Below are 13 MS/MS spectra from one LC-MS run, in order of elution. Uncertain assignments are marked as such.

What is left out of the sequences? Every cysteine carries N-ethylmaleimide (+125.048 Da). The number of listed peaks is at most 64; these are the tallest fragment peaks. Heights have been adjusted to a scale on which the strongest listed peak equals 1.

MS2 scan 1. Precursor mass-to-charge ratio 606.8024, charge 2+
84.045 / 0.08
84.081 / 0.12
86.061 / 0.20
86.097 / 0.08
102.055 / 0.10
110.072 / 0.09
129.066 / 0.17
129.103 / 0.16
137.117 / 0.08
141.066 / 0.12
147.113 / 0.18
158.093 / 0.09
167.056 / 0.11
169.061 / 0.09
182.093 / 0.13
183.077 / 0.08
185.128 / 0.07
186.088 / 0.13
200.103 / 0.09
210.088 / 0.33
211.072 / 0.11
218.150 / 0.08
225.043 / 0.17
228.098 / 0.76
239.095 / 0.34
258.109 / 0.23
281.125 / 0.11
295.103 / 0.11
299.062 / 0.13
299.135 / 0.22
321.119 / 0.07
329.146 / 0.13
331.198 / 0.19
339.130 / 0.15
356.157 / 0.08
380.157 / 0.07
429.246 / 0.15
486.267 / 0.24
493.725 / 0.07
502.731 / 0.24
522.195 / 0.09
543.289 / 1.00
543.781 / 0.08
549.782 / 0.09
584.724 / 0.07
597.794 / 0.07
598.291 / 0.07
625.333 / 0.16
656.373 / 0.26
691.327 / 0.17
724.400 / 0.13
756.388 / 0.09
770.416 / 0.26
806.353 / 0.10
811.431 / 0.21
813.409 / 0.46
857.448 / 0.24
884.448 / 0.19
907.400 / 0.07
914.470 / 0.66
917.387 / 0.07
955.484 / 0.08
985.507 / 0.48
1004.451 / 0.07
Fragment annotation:
ion	m/z
Imm-K-NH3	84.081
a1	86.061
Imm-L/I	86.097
AG internal	129.066
y1-H2O	129.103
y1	147.113
NA-CO internal	158.093
NA internal	186.088
a2	200.103
b2-H2O	210.088
b2-NH3	211.072
y2	218.150
b2	228.098
b3-H2O	281.125
b3	299.135
b4-NH3	339.130
b4	356.157
y4	429.246
y5	486.267
y6	543.289
prec-H2O²⁺	597.794
prec-NH3²⁺	598.291
y7	656.373
y8	770.416
y9	857.448
y10	914.470
y11	985.507
Candidate sequences:
1. (+42.01)-ANAGSNIGGPNAK [55%]
2. other [45%]
Neutral mass: 1211.590 Da

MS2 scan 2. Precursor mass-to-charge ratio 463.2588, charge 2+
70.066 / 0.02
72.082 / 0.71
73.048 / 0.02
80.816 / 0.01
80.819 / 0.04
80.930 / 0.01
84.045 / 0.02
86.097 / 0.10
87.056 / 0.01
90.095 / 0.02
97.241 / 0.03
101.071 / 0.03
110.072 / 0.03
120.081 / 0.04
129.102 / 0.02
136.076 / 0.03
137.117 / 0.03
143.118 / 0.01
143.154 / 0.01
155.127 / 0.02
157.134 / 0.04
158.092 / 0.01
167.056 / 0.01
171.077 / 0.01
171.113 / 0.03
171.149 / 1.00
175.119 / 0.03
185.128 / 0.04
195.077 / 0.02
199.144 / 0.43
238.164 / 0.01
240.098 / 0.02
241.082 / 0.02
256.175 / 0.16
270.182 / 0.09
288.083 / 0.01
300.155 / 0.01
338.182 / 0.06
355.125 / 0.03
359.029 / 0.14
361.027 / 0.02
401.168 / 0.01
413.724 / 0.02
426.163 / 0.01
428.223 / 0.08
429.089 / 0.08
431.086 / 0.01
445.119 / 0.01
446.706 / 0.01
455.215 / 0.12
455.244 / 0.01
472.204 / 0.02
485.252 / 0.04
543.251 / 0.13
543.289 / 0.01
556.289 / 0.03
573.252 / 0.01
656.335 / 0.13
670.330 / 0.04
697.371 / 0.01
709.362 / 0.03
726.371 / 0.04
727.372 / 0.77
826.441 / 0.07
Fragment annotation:
ion	m/z
Imm-V	72.082
Imm-L/I	86.097
y1-H2O	137.117
VA-CO internal	143.118
y1	155.127
AL-CO internal	157.134
VA internal	171.113
a2	171.149
AL internal	185.128
b2	199.144
y2-H2O	238.164
y2	256.175
b3	270.182
DGD internal	288.083
ALD internal	300.155
LDGD internal	401.168
y8²⁺	413.724
y4	428.223
y5	543.251
y6	656.335
y7-H2O	709.362
y7	727.372
y8	826.441
Candidate sequences:
1. VVALDGDTK(+8.01) [99%]
Neutral mass: 924.503 Da

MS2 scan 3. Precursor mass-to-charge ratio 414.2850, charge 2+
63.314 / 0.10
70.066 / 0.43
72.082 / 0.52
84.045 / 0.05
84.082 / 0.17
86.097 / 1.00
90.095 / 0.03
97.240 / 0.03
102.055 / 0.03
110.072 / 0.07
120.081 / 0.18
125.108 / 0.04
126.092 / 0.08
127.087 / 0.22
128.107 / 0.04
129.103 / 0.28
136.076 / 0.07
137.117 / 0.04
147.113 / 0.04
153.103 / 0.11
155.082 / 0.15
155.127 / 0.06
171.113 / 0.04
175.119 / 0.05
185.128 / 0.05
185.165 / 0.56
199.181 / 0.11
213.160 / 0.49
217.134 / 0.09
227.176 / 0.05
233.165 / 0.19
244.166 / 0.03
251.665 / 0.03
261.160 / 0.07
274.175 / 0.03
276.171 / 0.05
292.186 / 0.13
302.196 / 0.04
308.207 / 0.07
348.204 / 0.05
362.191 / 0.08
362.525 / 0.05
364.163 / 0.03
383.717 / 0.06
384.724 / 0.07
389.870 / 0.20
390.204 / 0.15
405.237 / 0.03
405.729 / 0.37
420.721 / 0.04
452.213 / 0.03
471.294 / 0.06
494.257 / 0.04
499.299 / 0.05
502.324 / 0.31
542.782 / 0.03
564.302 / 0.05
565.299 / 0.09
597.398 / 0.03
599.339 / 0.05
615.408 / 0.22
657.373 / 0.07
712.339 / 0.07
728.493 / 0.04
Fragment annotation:
ion	m/z
Imm-P	70.066
Imm-V	72.082
Imm-L/I	86.097
Imm-H	110.072
y1-H2O	137.117
y1	155.127
a2	185.165
LL-CO internal	199.181
b2	213.160
LL internal	227.176
y4²⁺	251.665
y2-H2O	274.175
y2	292.186
y5²⁺	308.207
PLH internal	348.204
y4	502.324
y5	615.408
y6	728.493
Candidate sequences:
1. VLLPLHK(+8.01) [98%]
Neutral mass: 826.555 Da

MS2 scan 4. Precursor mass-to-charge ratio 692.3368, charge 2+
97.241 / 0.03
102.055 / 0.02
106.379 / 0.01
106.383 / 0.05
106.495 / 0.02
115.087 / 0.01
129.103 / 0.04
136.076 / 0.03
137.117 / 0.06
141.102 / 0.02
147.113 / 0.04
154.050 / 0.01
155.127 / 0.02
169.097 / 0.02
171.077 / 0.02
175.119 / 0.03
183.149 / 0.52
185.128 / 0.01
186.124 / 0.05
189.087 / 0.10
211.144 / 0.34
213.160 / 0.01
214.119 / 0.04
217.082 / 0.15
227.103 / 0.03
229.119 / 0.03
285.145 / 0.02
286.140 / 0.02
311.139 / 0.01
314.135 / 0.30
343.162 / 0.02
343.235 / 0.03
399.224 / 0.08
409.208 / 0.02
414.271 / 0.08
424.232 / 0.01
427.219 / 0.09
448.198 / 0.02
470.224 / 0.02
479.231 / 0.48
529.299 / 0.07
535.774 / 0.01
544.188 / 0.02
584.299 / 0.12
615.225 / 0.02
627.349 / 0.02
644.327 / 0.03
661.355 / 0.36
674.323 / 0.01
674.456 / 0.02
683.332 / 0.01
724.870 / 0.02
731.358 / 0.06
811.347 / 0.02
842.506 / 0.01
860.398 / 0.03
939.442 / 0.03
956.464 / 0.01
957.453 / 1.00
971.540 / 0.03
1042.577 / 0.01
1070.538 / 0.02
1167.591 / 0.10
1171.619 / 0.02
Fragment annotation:
ion	m/z
Imm-E	102.055
y1-H2O	129.103
AP-CO internal	141.102
y1	147.113
AP internal	169.097
PI-CO internal	183.149
a2	189.087
PI internal	211.144
b2	217.082
EP internal	227.103
a3	286.140
b3	314.135
y3	343.235
a4	399.224
b4-H2O	409.208
y4	414.271
b4	427.219
y9-H2O²⁺	470.224
y9²⁺	479.231
y5	529.299
y10²⁺	535.774
PESN(+0.98)D internal	544.188
y11²⁺	584.299
PESN(+0.98)DA internal	615.225
y6	644.327
prec-H2O²⁺	683.332
y7	731.358
y8	860.398
y9-H2O	939.442
y9	957.453
y10	1070.538
y11	1167.591
Candidate sequences:
1. SEPIPESN(+0.98)DAPVK [99%]
Neutral mass: 1382.659 Da

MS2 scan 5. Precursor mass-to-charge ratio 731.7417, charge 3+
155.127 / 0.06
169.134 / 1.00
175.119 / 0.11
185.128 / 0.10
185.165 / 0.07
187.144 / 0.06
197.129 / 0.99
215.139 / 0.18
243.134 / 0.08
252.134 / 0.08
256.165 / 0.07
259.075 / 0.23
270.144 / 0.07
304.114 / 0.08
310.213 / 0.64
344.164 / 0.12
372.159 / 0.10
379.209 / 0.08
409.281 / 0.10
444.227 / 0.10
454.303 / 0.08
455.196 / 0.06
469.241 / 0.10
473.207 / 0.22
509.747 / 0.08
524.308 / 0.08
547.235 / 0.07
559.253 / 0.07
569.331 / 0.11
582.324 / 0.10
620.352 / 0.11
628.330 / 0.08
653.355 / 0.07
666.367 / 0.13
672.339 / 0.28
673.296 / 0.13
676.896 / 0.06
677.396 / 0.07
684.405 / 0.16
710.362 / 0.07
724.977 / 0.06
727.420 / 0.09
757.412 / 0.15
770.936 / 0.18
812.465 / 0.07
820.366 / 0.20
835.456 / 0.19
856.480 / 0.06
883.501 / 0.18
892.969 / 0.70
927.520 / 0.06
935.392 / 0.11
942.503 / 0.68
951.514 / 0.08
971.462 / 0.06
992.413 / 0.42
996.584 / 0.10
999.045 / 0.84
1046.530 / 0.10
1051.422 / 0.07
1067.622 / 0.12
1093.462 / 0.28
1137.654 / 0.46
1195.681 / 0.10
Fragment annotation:
ion	m/z
a2	169.134
y1	175.119
LA internal	185.128
b2	197.129
b3	310.213
y6²⁺	379.209
b4	409.281
b5	524.308
y10²⁺	569.331
y5	620.352
b6	653.355
y18³⁺	666.367
y12²⁺	676.896
y12²⁺ iso1	677.396
y13²⁺	727.420
y6	757.412
y14²⁺	770.936
y15²⁺	835.456
y7	856.480
y16²⁺	892.969
y8	927.520
y17²⁺	942.503
b18-H2O²⁺	951.514
y18²⁺	999.045
y10	1137.654
Candidate sequences:
1. (+26.02)-AVLVDESTSKPLAVHQAFVR [85%]
2. other [15%]
Neutral mass: 2192.203 Da

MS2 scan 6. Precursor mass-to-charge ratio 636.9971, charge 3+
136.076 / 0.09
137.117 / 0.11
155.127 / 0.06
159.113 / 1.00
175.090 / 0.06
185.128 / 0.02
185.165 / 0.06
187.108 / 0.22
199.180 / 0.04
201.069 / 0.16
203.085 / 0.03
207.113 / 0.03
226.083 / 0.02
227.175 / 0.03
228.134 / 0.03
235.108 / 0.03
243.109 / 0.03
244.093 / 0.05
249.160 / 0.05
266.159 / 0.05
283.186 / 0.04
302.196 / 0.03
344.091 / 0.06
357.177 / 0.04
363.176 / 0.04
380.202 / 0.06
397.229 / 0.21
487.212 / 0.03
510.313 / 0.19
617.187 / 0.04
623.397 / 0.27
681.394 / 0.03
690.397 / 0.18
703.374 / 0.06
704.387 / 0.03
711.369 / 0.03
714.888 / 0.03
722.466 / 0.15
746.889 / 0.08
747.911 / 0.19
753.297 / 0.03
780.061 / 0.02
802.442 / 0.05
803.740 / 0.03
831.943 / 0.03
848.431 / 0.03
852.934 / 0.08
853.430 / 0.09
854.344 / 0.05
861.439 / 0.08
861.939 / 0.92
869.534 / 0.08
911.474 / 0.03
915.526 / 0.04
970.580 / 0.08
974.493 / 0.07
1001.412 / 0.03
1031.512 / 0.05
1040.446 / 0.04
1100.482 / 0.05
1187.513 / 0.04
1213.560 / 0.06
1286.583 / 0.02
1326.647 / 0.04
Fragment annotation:
ion	m/z
y1-H2O	137.117
y1	155.127
a2	159.113
b2	187.108
LI-CO internal	199.180
LI internal	227.175
IN internal	228.134
NQ internal	243.109
y2-NH3	266.159
y2	283.186
CD internal	344.091
y3-NH3	380.202
y3	397.229
y4	510.313
y5	623.397
y12-H2O²⁺	681.394
y12²⁺	690.397
y6	722.466
y13²⁺	747.911
y14-H2O²⁺	852.934
y14-NH3²⁺	853.430
y14²⁺	861.939
y7	869.534
y15²⁺	911.474
y8	970.580
b9	1040.446
b10	1187.513
b11	1286.583
Candidate sequences:
1. SVCDGTDK(+8.01)TFVLINQK(+8.01) [99%]
Neutral mass: 1907.969 Da

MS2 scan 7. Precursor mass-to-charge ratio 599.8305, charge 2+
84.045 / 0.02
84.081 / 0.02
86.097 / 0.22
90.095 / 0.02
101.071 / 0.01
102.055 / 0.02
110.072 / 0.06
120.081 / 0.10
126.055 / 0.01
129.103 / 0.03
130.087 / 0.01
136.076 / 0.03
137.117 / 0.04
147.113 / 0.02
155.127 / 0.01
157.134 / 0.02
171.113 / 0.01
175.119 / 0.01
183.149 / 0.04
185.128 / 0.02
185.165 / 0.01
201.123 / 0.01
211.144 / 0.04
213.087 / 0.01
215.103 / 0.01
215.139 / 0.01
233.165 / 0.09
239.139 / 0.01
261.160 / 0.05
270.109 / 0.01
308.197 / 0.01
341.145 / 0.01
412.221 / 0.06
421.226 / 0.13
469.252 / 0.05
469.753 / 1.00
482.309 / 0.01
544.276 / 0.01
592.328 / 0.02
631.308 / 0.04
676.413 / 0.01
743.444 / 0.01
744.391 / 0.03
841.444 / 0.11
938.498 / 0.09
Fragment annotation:
ion	m/z
Imm-L/I	86.097
Imm-F	120.081
PI-CO internal	183.149
IS internal	201.123
PI internal	211.144
y2-H2O	213.087
a2	233.165
b2	261.160
PPI internal	308.197
y7-H2O²⁺	412.221
y7²⁺	421.226
y8²⁺	469.753
y4	544.276
y5	631.308
y6	744.391
y7	841.444
y8	938.498
Candidate sequences:
1. LFPPISFR(+10.01)DP [99%]
Neutral mass: 1197.646 Da

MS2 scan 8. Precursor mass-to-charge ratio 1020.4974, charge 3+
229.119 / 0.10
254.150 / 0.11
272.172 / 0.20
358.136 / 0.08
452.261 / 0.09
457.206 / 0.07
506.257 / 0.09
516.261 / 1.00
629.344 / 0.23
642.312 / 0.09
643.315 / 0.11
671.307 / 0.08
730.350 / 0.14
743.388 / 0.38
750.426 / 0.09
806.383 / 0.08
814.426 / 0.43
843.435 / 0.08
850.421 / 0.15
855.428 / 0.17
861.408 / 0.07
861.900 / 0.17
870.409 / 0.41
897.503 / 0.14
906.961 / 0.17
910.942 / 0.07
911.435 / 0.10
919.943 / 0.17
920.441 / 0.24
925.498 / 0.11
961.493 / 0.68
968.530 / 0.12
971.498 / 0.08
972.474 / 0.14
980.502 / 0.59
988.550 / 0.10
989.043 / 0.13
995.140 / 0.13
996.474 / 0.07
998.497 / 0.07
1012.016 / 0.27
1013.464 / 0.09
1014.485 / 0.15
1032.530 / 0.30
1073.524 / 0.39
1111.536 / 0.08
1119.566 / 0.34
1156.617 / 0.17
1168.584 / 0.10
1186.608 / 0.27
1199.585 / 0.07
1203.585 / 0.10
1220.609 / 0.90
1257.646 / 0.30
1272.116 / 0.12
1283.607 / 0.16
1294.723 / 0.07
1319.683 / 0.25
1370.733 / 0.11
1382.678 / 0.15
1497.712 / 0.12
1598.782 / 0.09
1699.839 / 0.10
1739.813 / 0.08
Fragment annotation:
ion	m/z
DL internal	229.119
b3-H2O	254.150
y2	272.172
DNQ internal	358.136
y4-CH4SO	452.261
VDNQ internal	457.206
y4	516.261
y5	629.344
b12²⁺	642.312
y6	743.388
y7-CH4SO	750.426
b15²⁺	806.383
y7	814.426
b16-H2O²⁺	861.408
b16-NH3²⁺	861.900
b16²⁺	870.409
a9	897.503
b17-H2O²⁺	910.942
b17-NH3²⁺	911.435
b17²⁺	919.943
b17²⁺ iso1	920.441
b9	925.498
y8	961.493
y9-CH4SO	968.530
prec-NH3³⁺	1014.485
y9	1032.530
y10	1119.566
y11-CH4SO	1156.617
b11	1168.584
y11-NH3	1203.585
y11	1220.609
b24²⁺	1272.116
b12	1283.607
y12	1319.683
b13	1382.678
b14	1497.712
b16	1739.813
Candidate sequences:
1. VTAPAKDLENEDVDNQVTSAFANLPM(+15.99)PR picked at isotope +1 [98%]
Neutral mass: 3058.470 Da (M+1 peak)

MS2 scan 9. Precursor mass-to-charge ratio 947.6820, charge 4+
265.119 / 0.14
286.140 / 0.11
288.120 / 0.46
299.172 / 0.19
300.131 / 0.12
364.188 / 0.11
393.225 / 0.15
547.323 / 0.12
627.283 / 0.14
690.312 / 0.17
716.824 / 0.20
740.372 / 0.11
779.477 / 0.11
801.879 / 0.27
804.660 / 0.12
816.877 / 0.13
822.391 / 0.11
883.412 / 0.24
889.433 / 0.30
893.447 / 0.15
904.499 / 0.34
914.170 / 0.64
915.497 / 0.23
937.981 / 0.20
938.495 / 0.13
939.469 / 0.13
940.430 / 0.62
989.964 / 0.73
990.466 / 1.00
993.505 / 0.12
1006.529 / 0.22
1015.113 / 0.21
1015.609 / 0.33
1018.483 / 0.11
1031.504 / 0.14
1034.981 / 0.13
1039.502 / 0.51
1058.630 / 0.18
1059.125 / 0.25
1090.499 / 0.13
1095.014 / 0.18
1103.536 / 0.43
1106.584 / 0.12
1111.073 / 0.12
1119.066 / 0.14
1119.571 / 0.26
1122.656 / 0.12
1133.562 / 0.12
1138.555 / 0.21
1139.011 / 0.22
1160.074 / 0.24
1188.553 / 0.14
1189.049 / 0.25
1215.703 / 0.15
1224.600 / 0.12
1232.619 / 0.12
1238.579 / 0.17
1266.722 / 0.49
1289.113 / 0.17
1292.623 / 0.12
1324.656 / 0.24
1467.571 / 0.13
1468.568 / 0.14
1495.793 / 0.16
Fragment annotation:
ion	m/z
GLD internal	286.140
b3	288.120
y3	393.225
y16³⁺	627.283
b7	690.312
y12²⁺	716.824
y14²⁺	801.879
y15²⁺	883.412
y7	889.433
y16²⁺	940.430
y17²⁺	989.964
y17²⁺ iso1	990.466
y8	1018.483
y18²⁺	1039.502
y19-NH3²⁺	1095.014
y19²⁺	1103.536
y20²⁺	1160.074
y21²⁺	1224.600
y22²⁺	1289.113
b14	1467.571
b14 iso1	1468.568
Candidate sequences:
1. TADMTGLDMDSAEELQVVNYGIGGHYEPHFDFAR picked at isotope +2 [90%]
Neutral mass: 3786.699 Da (M+2 peak)

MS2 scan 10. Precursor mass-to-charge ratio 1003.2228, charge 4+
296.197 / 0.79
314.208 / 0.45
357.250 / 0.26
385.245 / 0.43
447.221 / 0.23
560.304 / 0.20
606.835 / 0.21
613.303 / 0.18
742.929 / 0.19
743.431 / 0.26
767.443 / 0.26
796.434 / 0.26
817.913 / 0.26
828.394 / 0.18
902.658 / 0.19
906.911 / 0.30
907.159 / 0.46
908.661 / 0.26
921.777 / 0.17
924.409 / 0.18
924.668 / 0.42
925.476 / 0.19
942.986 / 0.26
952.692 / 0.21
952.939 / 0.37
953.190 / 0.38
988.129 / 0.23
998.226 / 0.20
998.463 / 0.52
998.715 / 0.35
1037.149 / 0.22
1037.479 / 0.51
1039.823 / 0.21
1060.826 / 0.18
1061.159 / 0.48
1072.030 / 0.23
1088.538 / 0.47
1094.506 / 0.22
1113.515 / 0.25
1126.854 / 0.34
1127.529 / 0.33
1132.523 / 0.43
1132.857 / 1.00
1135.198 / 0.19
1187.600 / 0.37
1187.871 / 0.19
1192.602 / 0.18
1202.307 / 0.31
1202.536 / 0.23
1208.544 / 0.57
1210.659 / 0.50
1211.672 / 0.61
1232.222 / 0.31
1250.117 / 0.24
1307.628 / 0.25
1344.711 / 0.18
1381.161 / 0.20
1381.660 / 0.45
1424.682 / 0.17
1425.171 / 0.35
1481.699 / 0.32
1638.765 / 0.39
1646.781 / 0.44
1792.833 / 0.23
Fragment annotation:
ion	m/z
b3-H2O	296.197
b3	314.208
a4	357.250
b4	385.245
y4	447.221
y5	560.304
b5	613.303
y7	796.434
y15²⁺	817.913
b8	828.394
y8	925.476
y17²⁺	942.986
y34⁴⁺	952.692
y34⁴⁺ iso1	952.939
y34⁴⁺ iso2	953.190
y26³⁺	988.129
prec-NH3⁴⁺	998.463
prec-NH3⁴⁺ iso1	998.715
y27³⁺	1037.149
y27³⁺ iso1	1037.479
y28³⁺	1060.826
y28³⁺ iso1	1061.159
y19²⁺	1072.030
y9	1088.538
y29³⁺	1094.506
y30³⁺	1113.515
y31³⁺	1132.523
y31³⁺ iso1	1132.857
y10	1187.600
y21²⁺	1192.602
y32³⁺	1208.544
y33³⁺	1232.222
y22²⁺	1250.117
y23²⁺	1307.628
y24²⁺	1381.161
y24²⁺ iso1	1381.660
y25²⁺	1424.682
y26²⁺	1481.699
Candidate sequences:
1. LSLACGGTAM(+15.99)NSFDDLQEEHLGYAGVVYEHVLGENK picked at isotope +2 [98%]
Neutral mass: 4008.862 Da (M+2 peak)

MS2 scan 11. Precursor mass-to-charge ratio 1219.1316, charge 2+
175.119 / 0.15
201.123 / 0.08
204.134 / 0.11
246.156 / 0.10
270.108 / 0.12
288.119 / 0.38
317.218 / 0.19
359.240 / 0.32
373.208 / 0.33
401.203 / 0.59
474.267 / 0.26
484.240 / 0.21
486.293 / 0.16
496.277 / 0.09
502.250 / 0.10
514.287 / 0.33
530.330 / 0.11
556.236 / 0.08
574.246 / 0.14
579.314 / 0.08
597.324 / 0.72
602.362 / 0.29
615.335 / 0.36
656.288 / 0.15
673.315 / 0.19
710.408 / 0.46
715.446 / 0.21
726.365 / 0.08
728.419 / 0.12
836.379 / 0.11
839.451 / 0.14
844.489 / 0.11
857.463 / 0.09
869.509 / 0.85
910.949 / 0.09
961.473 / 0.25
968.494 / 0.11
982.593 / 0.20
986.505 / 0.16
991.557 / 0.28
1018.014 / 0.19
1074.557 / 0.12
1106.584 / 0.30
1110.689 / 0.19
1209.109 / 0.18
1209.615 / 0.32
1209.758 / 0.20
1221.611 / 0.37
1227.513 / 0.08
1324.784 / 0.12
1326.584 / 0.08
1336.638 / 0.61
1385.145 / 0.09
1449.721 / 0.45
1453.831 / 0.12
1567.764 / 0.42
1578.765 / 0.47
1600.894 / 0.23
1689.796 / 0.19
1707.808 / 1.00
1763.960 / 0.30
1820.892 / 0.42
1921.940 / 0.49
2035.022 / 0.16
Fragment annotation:
ion	m/z
y2	204.134
y3	317.218
TAEV internal	401.203
y5	530.330
b6-H2O	556.236
b6	574.246
b7-NH3	656.288
b7	673.315
b8	836.379
y8	869.509
y9	982.593
y10	1110.689
y11	1209.758
b11	1227.513
y12	1324.784
b12	1326.584
y13	1453.831
b14	1567.764
y14	1600.894
y15	1763.960
Candidate sequences:
1. ASNTAEVYFEDVKIPIENVLGK picked at isotope +1 [90%]
Neutral mass: 2436.249 Da (M+1 peak)

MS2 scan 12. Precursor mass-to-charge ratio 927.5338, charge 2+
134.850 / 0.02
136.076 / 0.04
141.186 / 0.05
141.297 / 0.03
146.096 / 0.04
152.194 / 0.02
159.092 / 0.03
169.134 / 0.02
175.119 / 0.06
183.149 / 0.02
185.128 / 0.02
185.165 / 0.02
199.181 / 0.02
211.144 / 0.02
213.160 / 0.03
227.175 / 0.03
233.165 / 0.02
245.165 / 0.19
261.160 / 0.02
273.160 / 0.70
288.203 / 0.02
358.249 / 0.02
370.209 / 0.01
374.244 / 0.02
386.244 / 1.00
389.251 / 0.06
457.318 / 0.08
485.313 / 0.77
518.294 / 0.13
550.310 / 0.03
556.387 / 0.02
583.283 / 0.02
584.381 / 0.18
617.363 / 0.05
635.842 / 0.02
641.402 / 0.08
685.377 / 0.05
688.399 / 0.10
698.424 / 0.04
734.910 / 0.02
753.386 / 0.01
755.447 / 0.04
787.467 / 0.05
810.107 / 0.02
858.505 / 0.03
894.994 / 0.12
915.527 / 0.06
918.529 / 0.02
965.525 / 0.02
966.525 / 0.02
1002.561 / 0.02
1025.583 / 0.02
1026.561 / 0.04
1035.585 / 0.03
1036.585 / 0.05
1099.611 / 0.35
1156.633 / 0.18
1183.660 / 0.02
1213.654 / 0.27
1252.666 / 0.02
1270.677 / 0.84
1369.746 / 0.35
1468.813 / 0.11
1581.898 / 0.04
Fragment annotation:
ion	m/z
y1	175.119
IV-CO internal	185.165
IV internal	213.160
FI-CO internal	233.165
a2	245.165
FI internal	261.160
b2	273.160
y2	288.203
a3	358.249
b3	386.244
y3	389.251
a4	457.318
b4	485.313
y4	518.294
y11²⁺	550.310
a5	556.387
b5	584.381
y5	617.363
y14²⁺	635.842
b6	641.402
y15²⁺	685.377
y6	688.399
b7	698.424
y16²⁺	734.910
b8	755.447
y7	787.467
y8	858.505
y9	915.527
prec-H2O²⁺	918.529
y10	1002.561
y11	1099.611
y12	1156.633
y13	1213.654
y14-H2O	1252.666
y14	1270.677
y15	1369.746
y16	1468.813
y17	1581.898
Candidate sequences:
1. (+26.02)-VFIVVGGGPSGAVAVETIR [85%]
2. other [15%]
Neutral mass: 1853.053 Da

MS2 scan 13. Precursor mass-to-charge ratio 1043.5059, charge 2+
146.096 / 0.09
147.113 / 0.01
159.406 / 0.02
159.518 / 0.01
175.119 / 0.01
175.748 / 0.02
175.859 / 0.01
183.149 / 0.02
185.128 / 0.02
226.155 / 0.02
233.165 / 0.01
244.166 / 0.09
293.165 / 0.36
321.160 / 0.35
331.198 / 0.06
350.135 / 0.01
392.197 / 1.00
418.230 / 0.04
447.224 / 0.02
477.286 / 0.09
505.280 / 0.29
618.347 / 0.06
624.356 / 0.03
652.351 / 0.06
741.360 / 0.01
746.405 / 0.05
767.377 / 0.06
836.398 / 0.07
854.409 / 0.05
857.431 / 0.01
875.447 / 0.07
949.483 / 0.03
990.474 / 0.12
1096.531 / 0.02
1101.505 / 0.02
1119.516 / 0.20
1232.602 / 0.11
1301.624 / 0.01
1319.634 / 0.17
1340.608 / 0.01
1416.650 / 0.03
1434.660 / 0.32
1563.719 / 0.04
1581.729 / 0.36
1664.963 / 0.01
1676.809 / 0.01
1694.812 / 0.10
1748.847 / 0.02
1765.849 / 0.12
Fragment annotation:
ion	m/z
a1	146.096
y1	147.113
AL internal	185.128
y2-H2O	226.155
y2	244.166
a2	293.165
b2	321.160
y3	331.198
FDS internal	350.135
b3	392.197
y4	418.230
ALFD internal	447.224
a4	477.286
b4	505.280
y6	618.347
a5	624.356
b5	652.351
y7	746.405
b6	767.377
b7-H2O	836.398
b7	854.409
y8-H2O	857.431
y8	875.447
b8-H2O	949.483
y9	990.474
b9	1096.531
y10-H2O	1101.505
y10	1119.516
y11	1232.602
y12-H2O	1301.624
y12	1319.634
b11	1340.608
y13-H2O	1416.650
y13	1434.660
y15-H2O	1676.809
y15	1694.812
y16	1765.849
Candidate sequences:
1. (+26.02)-FFALFDSLEDEQISSSPK [85%]
2. other [15%]
Neutral mass: 2084.997 Da

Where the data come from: Species: Drosophila melanogaster. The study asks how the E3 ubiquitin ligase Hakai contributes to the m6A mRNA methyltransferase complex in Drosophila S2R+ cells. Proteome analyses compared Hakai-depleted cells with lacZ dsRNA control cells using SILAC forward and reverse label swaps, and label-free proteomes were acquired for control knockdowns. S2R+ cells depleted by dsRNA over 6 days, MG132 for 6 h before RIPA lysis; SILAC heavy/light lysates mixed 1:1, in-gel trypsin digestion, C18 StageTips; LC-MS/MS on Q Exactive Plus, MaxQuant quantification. Experimental condition: strain: S2R+; material: cells; silac mix: Hakai knockdown (heavy) vs lacZ control knockdown (light), forward. Digestion of the proteins employed trypsin. Recorded with HCD fragmentation (instrument: Q Exactive Plus).